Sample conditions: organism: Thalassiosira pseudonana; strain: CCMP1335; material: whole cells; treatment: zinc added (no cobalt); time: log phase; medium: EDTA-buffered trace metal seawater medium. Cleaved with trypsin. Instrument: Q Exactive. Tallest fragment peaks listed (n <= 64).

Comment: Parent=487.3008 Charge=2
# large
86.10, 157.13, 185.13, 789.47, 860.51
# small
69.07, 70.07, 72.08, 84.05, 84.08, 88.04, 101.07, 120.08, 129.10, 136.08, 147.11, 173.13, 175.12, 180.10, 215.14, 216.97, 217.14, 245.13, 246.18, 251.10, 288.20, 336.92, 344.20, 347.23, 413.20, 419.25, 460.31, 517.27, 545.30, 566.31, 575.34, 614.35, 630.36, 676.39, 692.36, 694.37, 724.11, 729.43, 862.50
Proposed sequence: IALTDLTVK
Confidence: very strong, 99%
PTMs: none | Molecular formula: C44H80N10O14 | Theoretical neutral mass: 972.5855 Da | Share of listed intensity explained: 75% | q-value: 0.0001
Peak assignments: 72.08 Imm-V; 84.08 Imm-K-NH3; 86.10 Imm-L/I; 88.04 Imm-D; 129.10 y1-H2O; 147.11 y1; 157.13 a2; 185.13 b2; 215.14 LT internal; 246.18 y2; 347.23 y3; 460.31 y4; 575.34 y5; 676.39 y6; 789.47 y7; 860.51 y8